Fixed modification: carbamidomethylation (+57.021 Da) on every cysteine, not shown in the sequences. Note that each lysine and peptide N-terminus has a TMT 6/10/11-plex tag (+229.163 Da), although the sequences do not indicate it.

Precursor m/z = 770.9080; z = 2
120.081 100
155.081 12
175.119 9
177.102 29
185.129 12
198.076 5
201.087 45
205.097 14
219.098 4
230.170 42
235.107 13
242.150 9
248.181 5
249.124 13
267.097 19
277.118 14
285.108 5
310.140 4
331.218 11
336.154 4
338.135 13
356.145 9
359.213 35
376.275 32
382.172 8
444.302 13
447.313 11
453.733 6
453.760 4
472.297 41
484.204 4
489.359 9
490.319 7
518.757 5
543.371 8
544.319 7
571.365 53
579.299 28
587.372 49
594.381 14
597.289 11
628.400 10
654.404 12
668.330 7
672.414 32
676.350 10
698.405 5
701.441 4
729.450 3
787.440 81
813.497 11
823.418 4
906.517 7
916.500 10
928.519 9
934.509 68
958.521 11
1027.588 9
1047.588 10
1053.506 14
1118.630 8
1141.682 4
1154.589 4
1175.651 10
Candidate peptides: {"EIVTN[+0.9840]FLAGFEA": 0.99}
Mods: deamidation on N5 | Monoisotopic mass: 1539.8024 Da | Mass error: -0.6 ppm | Bonds covered: 10 of 11 | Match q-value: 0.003 | Species: Homo sapiens | Neutral mass: 1539.801 Da | Order not shown by the fragments: E11-A12
Matched peaks:
immonium F: 120.081
int GF-CO: 177.102
int LA: 185.129
y2-H2O: 201.087
int GF: 205.097
y2: 219.098
intact tag: 230.170
int LAG: 242.150
int FE-CO: 249.124
int FE: 277.118
a1: 331.218
b1: 359.213
a2: 444.302
b2: 472.297
a3: 543.371
b3: 571.365
b4-H2O: 654.404
b4: 672.414
b5: 787.440
a6: 906.517
b6-H2O: 916.500
b6: 934.509
b7: 1047.588
b8: 1118.630
b9: 1175.651

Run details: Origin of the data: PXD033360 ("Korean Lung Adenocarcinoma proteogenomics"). This one is from Homo sapiens. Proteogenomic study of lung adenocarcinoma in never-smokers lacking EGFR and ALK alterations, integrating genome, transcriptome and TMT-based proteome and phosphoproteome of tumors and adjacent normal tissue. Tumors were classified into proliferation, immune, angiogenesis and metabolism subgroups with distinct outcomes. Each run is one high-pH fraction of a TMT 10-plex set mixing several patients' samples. Recorded for this sample: material: lung tissue; clinical group: never-smoker lung adenocarcinoma without EGFR or ALK alteration; extract: tryptic peptides, high-pH reversed-phase fraction, global proteome; fraction: 10. The enzyme used for digestion was trypsin. These are HCD spectra acquired on Q Exactive.